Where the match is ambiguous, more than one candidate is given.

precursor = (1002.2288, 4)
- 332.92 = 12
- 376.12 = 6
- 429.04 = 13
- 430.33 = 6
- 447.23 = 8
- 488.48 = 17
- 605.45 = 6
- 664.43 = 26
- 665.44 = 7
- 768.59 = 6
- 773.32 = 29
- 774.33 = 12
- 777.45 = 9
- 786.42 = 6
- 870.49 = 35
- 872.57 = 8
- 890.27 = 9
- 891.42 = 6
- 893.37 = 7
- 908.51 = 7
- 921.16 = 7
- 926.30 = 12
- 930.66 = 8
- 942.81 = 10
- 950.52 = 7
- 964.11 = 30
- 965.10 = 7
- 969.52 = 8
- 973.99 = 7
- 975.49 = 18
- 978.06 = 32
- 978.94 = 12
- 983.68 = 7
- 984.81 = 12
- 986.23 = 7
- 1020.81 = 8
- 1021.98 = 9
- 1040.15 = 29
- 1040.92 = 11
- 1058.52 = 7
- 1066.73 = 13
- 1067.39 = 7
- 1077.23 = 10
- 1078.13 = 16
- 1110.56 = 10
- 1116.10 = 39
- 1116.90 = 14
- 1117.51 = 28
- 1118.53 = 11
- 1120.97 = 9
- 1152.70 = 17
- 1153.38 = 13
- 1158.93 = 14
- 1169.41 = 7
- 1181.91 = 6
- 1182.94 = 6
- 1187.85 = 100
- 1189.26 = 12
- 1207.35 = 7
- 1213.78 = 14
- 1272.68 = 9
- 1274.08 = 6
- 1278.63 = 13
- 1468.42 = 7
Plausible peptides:
  (ac)-MDSASQDINLNS(ph)PNK(tmt)GVLSDFMTDVPVDPGVVHR (80%)
  (ac)-MDSASQDINLNSPNK(tmt)GVLS(ph)DFMTDVPVDPGVVHR (5%)
  something unlisted (15%)
Localization is not certain.
Taxon: Mus musculus | Observed mass: 4004.886 Da
Explained peaks for the leading candidate:
- y6(2+), 332.92
- b3, 376.12
- b4-H2O, 429.04
- b4, 447.23
- y9(2+), 488.48
- y6, 664.43
- y6+i, 665.44
- b7, 777.45
- y22(3+), 870.49
- b8, 890.27
- b8+i, 891.42
- y23-H3PO4(3+), 893.37
- y17(2+), 942.81
- y24(3+), 964.11
- y9, 975.49
- prec-H3PO4(4+), 978.06
- b9-H2O, 986.23
- y19(2+), 1020.81
- y27(3+), 1077.23
- b10, 1117.51

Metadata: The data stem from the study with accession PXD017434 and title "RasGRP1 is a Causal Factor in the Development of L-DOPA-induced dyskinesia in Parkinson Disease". Organism(s): Mus musculus. Conditions of this sample: material: striatum; treatment: L-DOPA; extract: phosphopeptide enrichment (Fe-NTA). Peptides were generated by digestion with trypsin. Mass spectrometer: Orbitrap Fusion. Fragmentation method: CID. Fragment m/z values are accurate only to about 0.5.